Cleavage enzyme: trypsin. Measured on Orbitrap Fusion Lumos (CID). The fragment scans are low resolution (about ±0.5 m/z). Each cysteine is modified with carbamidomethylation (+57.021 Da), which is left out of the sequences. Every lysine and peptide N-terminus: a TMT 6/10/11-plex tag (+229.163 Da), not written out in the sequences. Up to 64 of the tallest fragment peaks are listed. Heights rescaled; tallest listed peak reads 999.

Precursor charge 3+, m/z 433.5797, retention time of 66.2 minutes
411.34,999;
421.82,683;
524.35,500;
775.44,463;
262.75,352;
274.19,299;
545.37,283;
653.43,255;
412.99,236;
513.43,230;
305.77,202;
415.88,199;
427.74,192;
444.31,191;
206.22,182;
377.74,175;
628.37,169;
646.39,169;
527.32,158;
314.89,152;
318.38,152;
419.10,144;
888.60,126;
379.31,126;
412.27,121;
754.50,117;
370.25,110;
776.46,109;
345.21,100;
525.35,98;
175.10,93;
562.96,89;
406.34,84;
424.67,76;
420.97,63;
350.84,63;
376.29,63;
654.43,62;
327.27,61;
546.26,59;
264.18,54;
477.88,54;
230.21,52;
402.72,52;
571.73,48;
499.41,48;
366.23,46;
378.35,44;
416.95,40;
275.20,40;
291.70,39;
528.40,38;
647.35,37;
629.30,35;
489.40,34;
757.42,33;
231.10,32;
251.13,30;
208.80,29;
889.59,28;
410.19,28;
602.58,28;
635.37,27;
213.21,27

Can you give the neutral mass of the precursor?
Neutral mass: 1297.717 Da; formula: (m/z − 1.00728) × 3.

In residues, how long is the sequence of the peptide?
9 residues in total.

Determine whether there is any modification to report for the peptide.
No, there is none to report.

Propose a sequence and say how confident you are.
DVTTELHVR [0.99]

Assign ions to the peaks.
[(175.10, "y1"), (206.22, "y3^2"), (262.75, "y4^2"), (274.19, "y2"), (314.89, "b4-18^2"), (318.38, "y5-18^2"), (327.27, "y5^2"), (345.21, "b1"), (377.74, "y6^2"), (379.31, "b5-18^2"), (411.34, "y3"), (412.27, "y3 iso1"), (427.74, "precursor-18^3"), (444.31, "b2"), (477.88, "y8^2"), (513.43, "b7^2"), (524.35, "y4"), (525.35, "y4 iso1"), (527.32, "b3-18"), (528.40, "b3-18 iso1"), (545.37, "b3"), (546.26, "b3 iso1"), (562.96, "b8^2"), (628.37, "b4-18"), (629.30, "b4-18 iso1"), (635.37, "y5-18"), (646.39, "b4"), (647.35, "b4 iso1"), (653.43, "y5"), (654.43, "y5 iso1"), (754.50, "y6"), (757.42, "b5-18"), (775.44, "b5"), (776.46, "b5 iso1"), (888.60, "b6"), (889.59, "b6 iso1")]

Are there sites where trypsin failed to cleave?
No, none.